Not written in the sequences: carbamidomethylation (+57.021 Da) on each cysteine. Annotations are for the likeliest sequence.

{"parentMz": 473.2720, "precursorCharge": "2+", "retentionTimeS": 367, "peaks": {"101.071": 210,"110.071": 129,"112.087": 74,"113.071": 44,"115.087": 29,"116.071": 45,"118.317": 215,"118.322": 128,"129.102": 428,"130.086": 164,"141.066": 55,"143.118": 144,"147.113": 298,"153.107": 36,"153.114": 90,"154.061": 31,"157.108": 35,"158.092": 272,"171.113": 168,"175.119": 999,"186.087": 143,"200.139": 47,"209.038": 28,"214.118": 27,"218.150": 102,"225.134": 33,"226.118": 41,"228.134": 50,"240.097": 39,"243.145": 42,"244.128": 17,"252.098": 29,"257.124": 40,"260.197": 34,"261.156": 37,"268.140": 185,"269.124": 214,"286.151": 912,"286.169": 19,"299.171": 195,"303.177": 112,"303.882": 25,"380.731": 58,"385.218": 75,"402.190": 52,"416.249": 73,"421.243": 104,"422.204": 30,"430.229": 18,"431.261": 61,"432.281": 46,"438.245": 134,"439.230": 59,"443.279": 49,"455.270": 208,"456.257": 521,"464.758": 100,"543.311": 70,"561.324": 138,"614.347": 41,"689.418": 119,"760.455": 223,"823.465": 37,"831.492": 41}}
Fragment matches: 147.113 y1 | 218.150 y2 | 432.281 y4 | 561.324 y5 | 689.418 y6 | 760.455 y7 | 380.731 y7++ | 831.492 y8 | 416.249 y8++ | 186.087 b2 | 257.124 b3 | 385.218 b4 | 129.102 y1-H2O | 130.086 y1-NH3 | 200.139 y2-H2O | 543.311 y5-H2O | 240.097 b3-NH3 | 158.092 a2 | 464.758 prec-NH3++ | 430.229 AKET internal
Plausible peptides:
- NAAKETLAK	very high, 99%
Formula: C40H72N12O14
Precursor mass error: +0.4 ppm
Matched intensity: 30%
Backbone bonds with an ion: 7 of 8
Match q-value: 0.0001
Protein match: Copine-2 (CPNE2, Q96FN4)
Species: Homo sapiens
Measured neutral mass: 944.529 Da
Residues the ladder does not order: T6-L7

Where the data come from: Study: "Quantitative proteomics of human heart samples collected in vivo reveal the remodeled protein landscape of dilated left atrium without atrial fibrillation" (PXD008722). Sampled organism(s): Homo sapiens. Conditions of this sample: material: right atrium biopsy; clinical group: mitral valve regurgitation; fraction: 10. The protease used was trypsin. These are HCD spectra acquired on Q Exactive.